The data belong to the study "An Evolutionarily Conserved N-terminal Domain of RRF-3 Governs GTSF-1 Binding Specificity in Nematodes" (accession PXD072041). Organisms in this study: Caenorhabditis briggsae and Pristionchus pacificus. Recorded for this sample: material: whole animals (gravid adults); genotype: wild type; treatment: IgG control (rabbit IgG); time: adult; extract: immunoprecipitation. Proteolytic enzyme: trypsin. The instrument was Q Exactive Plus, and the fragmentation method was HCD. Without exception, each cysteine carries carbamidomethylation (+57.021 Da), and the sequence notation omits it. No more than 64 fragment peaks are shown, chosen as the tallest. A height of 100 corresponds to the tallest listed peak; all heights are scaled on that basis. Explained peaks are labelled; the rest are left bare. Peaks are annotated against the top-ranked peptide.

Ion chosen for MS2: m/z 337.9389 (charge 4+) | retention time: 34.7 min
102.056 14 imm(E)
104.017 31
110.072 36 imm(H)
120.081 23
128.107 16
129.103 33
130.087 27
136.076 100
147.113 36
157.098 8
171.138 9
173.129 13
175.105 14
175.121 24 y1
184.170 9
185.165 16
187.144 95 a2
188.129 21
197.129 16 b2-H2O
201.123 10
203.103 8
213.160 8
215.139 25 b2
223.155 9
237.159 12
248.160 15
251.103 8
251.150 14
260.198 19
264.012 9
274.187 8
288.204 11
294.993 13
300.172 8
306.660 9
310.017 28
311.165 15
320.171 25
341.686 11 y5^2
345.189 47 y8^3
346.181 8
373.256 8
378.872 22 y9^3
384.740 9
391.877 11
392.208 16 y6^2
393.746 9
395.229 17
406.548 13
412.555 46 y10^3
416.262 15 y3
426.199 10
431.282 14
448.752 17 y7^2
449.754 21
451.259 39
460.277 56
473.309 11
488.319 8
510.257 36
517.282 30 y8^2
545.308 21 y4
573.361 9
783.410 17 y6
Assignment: ITTHLTHELQR (confidence 98%)
Calculated monoisotopic mass: 1347.7259 Da
Mass error: +0.4 ppm
Cleavages seen: 9 of 10
Source protein: Acaa-2 (WBGene00305199, A0A8R1V3G5)
Protein positions: 360-370
Protein's organism: Pristionchus pacificus